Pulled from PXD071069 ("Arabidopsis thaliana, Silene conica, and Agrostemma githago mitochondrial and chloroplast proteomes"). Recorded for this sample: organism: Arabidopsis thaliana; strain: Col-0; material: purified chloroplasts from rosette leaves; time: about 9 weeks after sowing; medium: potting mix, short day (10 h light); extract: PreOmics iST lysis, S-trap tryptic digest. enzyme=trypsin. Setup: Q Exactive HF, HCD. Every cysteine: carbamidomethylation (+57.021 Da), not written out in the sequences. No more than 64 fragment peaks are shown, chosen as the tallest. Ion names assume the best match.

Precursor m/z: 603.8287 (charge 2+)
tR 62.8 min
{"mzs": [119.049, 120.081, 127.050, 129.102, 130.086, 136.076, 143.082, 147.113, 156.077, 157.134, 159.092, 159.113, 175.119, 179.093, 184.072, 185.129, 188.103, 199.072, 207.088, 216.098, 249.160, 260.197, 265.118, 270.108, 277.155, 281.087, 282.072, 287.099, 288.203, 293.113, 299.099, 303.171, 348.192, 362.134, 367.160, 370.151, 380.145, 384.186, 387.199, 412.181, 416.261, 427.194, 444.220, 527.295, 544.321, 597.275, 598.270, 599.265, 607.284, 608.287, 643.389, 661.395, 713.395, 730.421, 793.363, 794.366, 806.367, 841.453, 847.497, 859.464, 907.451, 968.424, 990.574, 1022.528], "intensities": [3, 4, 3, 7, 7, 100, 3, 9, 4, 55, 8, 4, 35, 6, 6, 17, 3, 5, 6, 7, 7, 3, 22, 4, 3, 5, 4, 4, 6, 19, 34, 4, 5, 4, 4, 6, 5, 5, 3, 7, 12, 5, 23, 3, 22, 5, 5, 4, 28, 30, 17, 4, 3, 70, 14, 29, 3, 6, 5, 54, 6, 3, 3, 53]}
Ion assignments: 175.119 is y(1) +R | 288.203 is y(2) +L | 416.261 is y(3) +Q | 544.321 is y(4) +Q | 643.389 is y(5) +V | 730.421 is y(6) +S | 859.464 is y(7) +E | 1022.528 is y(8) +Y | 185.129 is b(2) +AL | 348.192 is b(3) +Y | 527.295 is y(4)-NH3 | 713.395 is y(6)-NH3 | 841.453 is y(7)-H2O | 157.134 is a(2) | 249.160 is internal-LY-CO | 265.118 is internal-YE-CO | 277.155 is internal-LY | 293.113 is internal-YE | 362.134 is internal-YES-H2O | 380.145 is internal-YES | 136.076 is imm. Y
Leading candidate: ALYESVQQLR [0.99]
Modifications: none; Calculated monoisotopic mass: 1205.6404 Da; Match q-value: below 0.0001; Order not fixed by the main ion series: A1-L2